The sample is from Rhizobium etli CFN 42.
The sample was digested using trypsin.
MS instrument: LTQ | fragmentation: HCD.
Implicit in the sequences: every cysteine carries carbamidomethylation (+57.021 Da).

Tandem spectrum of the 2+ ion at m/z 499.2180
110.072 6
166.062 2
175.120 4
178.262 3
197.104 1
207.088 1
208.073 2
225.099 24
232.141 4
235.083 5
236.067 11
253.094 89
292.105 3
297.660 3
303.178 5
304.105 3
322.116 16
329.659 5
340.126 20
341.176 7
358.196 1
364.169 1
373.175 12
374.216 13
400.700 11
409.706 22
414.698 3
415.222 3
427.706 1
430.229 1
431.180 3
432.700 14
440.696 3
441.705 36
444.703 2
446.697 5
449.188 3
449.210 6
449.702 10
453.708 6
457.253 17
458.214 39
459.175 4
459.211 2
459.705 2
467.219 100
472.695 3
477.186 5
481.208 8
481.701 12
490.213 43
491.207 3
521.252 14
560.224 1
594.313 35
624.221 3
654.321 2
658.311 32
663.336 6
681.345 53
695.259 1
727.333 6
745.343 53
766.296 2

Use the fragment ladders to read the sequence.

The precursor ion (m/z 499.2180, charge 2+) has a neutral mass of 996.421 Da.

Reading the y ions from the C-terminus, with water plus a proton (19.018) as the start:
y1 175.120: +156.102 = R
y2 232.141: +57.021 = G
y3 303.178: +71.037 = A
y4 374.216: +71.038 = A
y5 521.252: +147.036 = M(+15.99)
y6 658.311: +137.059 = H
y7 745.343: +87.032 = S
From the final y ion to the full peptide (MH+): 252.09 = maybe D + H; order not shown

For the b series, read from the N-terminus and start from a proton (1.007):
b2 253.094: +252.087 = maybe D + H; order not shown
b3 340.126: +87.032 = S
b4 477.186: +137.060 = H
b5 624.221: +147.035 = M(+15.99)
b6 695.259: +71.038 = A
b7 766.296: +71.037 = A
What is left from the last b ion to MH+ less water: 213.12 = maybe G + R, or N + V; order not shown

That gives {252.087}SHM[Oxidation]AAGR; these steps do not settle the rest.

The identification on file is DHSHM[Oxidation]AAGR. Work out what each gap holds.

The gap of 252.087 is DH, calculated 252.086.
Calculated mass 996.420 Da; observed 996.421 Da.

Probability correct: 99%
Peak assignments: precursor-CH4SO^2 (467.219), b2 (253.094), y7-CH4SO (681.345), y7 (745.343), precursor-H2O^2 (490.213), y8^2 (441.705), y6-CH4SO (594.313), y6 (658.311), a2 (225.099), y8-CH4SO^2 (409.706), b3 (340.126), y5-CH4SO (457.253), b3-H2O (322.116), y8-H2O^2 (432.700), y5 (521.252), y4 (374.216), y7^2 (373.175), y7-CH4SO^2 (341.176), y7-H2O (727.333), imm H (110.072), b2-H2O (235.083), b4 (477.186), y6^2 (329.659), y3 (303.178), y2 (232.141), y1 (175.120), b4-H2O (459.175), y6-CH4SO^2 (297.660), a4 (449.188), b5 (624.221), b7 (766.296), y7-H2O^2 (364.169), b6 (695.259), b5-CH4SO (560.224)